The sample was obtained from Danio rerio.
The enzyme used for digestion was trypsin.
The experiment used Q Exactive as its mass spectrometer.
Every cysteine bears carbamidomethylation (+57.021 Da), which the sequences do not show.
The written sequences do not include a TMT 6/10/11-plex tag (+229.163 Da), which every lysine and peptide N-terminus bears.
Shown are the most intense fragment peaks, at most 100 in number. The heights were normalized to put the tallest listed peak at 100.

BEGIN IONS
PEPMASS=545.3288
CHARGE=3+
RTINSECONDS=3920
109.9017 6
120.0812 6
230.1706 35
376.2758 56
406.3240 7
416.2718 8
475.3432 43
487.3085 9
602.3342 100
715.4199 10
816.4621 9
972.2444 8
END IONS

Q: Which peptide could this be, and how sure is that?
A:
* SVADLTETLVK - 99%

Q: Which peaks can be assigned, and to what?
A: [(376.2758, "y(1)"), (475.3432, "y(2)"), (416.2718, "b(2)"), (487.3085, "b(3)"), (602.3342, "b(4)"), (715.4199, "b(5)"), (816.4621, "b(6)"), (230.1706, "cleaved tag")]

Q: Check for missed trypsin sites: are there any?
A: No site was missed.

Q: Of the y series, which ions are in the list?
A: y1 and y2.

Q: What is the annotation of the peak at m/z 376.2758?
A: m/z 376.2758 is y(1): the last residue (K), charge 1+.

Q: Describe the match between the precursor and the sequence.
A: Against the calculated m/z of 545.3307, the error is -3.6 ppm.